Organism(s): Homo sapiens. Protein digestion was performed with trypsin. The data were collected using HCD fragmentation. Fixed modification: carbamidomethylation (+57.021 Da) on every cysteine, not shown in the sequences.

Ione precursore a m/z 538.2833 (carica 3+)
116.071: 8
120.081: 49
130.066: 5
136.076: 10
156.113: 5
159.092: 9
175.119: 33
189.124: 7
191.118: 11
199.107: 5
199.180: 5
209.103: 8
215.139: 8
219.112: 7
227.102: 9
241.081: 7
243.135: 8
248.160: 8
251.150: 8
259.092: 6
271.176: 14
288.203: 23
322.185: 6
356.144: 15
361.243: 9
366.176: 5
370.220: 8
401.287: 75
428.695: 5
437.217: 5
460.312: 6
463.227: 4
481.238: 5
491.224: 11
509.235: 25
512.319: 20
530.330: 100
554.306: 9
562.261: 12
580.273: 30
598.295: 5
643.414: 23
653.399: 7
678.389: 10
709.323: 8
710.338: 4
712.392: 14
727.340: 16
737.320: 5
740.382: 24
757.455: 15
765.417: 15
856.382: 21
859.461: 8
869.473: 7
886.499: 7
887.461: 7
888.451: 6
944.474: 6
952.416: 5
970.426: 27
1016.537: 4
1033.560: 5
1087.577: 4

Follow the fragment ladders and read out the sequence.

The precursor sits at m/z 538.2833 with charge 3+, so the neutral mass is 1611.828 Da.

Start at 19.018 (water plus a proton) and follow the y series from the C-terminus:
y1 175.119: +156.101 = R
y2 288.203: +113.084 = L/I
y3 401.287: +113.084 = L/I
y4 530.330: +129.043 = E
y5 643.414: +113.084 = L/I
y6 757.455: +114.041 = N
y7 886.499: +129.044 = E
y8 1033.560: +147.061 = F
What remains between the final y ion and the whole peptide (MH+)? 579.28 = a gap (residues unknown)

From the N-terminus, the b series, with one proton (1.007) as its origin:
b2 259.092: +258.085 = possibly E + E
b4 509.235: +250.143 = a mass that would fit H + L/I
b5 580.273: +71.038 = A
b6 727.340: +147.067 = F
b7 856.382: +129.042 = E
b8 970.426: +114.044 = N

So far the sequence reads [258.085 Da][250.143 Da]AFENLELLR, with masses in place of the unread parts. L = Leu or Ile.

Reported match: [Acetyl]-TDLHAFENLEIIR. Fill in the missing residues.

- [Acetyl]-TD: calculated 258.085, observed 258.085
- LH: calculated 250.143, observed 250.143
Its calculated mass is 1611.826 Da, and the precursor gives 1611.828.

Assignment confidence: 0.99
Peak assignments:
116.071,a1
120.081,imm(F)
175.119,y1
191.118,int. AF-CO
209.103,int. HA
215.139,int. LE-CO
219.112,int. AF
241.081,b2-H2O
243.135,int. LE
251.150,int. LH
259.092,b2
271.176,y2-NH3
288.203,y2
322.185,int. LHA
366.176,int. DLH
401.287,y3
428.695,b7^2
437.217,int. DLHA
481.238,a4
491.224,b4-H2O
509.235,b4
512.319,y4-H2O
530.330,y4
562.261,b5-H2O
580.273,b5
643.414,y5
727.340,b6
757.455,y6
856.382,b7
869.473,y7-NH3
886.499,y7
952.416,b8-H2O
970.426,b8
1016.537,y8-NH3
1033.560,y8
1087.577,y9-NH3